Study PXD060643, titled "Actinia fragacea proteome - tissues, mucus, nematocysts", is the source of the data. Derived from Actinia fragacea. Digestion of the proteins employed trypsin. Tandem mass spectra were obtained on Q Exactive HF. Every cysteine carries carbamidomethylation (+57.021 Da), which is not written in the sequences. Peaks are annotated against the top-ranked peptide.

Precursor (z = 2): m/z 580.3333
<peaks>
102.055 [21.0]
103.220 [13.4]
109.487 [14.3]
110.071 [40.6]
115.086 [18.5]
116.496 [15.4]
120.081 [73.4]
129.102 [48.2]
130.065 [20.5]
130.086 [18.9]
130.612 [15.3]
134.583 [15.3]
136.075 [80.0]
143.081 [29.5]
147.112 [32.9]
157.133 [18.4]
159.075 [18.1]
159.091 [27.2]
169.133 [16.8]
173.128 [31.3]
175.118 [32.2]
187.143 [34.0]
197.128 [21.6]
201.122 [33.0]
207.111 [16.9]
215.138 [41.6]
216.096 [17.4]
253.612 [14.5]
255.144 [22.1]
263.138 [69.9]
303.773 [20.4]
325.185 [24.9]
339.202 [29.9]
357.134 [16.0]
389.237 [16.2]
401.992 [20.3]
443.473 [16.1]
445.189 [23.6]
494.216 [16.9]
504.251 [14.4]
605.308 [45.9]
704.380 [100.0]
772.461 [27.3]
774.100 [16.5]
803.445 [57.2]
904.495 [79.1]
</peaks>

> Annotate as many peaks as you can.
immonium E at 102.06 | a2 at 115.09 | y1-H2O at 129.10 | y1-NH3 at 130.09 | b2 at 143.08 | y1 at 147.11 | b4-H2O at 339.20 | y3 at 389.24 | VTDE internal at 445.19 | y5 at 605.31 | y6 at 704.38 | y7 at 803.45 | y8 at 904.50

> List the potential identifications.
AAITVVTDELK, probability 99%

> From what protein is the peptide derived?
Titin-like isoform X3 (LOC116288075, A0A6P8HDK5, Actinia tenebrosa), residues 1242 to 1252.